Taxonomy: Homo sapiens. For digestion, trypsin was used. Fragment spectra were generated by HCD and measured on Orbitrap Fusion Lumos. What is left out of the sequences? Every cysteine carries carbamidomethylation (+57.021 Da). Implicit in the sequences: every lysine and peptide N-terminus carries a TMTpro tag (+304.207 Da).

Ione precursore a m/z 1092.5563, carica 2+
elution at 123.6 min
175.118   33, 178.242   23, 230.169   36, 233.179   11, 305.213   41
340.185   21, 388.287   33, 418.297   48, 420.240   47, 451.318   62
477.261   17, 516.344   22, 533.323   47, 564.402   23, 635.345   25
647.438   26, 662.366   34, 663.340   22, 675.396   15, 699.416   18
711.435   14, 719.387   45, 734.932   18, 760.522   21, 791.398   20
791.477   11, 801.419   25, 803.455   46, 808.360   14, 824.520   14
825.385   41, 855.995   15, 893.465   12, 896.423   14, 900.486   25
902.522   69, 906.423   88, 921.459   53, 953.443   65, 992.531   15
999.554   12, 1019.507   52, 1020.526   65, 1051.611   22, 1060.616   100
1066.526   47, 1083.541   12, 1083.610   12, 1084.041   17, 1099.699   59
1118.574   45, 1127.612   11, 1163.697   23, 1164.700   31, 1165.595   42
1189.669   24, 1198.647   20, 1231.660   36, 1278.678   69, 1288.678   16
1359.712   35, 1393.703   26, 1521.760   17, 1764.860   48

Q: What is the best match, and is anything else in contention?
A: DGWQDIVIGAPQYFDR
Certainty: near certain, 99%
Lower-ranked matches: none

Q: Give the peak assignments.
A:
y1 175.118
y6 825.385
y7 896.423
y8 953.443
y9 1066.526
y10 1165.595
y11 1278.678
y12 1393.703
y13 1521.760
y15 1764.860
b1 420.240
b2 477.261
b3 663.340
b4 791.398
b5 906.423
b6 1019.507
b7 1118.574
b8 1231.660
b9 1288.678
b10 1359.712
y6-NH3 808.360
a3 635.345
p-H2O 2+ 1083.541
p-NH3 2+ 1084.041
cleaved tag 305.213

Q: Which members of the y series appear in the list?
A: y1, y6, y7, y8, y9, y10, y11, y12, y13 and y15.

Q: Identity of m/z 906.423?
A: m/z 906.423 is labelled b5, which refers to the first 5 residues (DGWQD), charge 1+.